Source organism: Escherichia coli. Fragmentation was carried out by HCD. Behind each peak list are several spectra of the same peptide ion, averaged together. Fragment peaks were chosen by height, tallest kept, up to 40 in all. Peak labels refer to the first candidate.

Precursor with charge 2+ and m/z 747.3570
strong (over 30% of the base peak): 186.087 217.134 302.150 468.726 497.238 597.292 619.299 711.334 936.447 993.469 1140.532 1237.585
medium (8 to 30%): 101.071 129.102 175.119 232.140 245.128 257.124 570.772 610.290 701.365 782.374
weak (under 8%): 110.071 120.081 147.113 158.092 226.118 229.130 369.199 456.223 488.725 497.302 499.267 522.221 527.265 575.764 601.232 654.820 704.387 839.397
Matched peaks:
m/z 101.071: a1
m/z 110.071: imm(H)
m/z 120.081: imm(F)
m/z 158.092: a2
m/z 175.119: y1
m/z 186.087: b2
m/z 217.134: int PF-CO
m/z 226.118: int GAP
m/z 229.130: a3
m/z 232.140: y2
m/z 245.128: int PF
m/z 257.124: b3
m/z 302.150: int PFG
m/z 369.199: y3
m/z 456.223: int PFGPG
m/z 468.726: y9++
m/z 488.725: y10-NH3++
m/z 497.238: y10++
m/z 527.265: int PFGPGA
m/z 570.772: y11++
m/z 597.292: y5
m/z 619.299: y12++
m/z 654.820: y13++
m/z 711.334: y6
m/z 782.374: y7
m/z 839.397: y8
m/z 936.447: y9
m/z 993.469: y10
m/z 1140.532: y11
m/z 1237.585: y12
Candidate peptides:
#1 [+57.0215]-AGAPFGPGANPMHGR: 0.99
Mods: carbamidomethylation on the N-terminus
Explained intensity: 91%
Backbone bonds with an ion: 12 of 14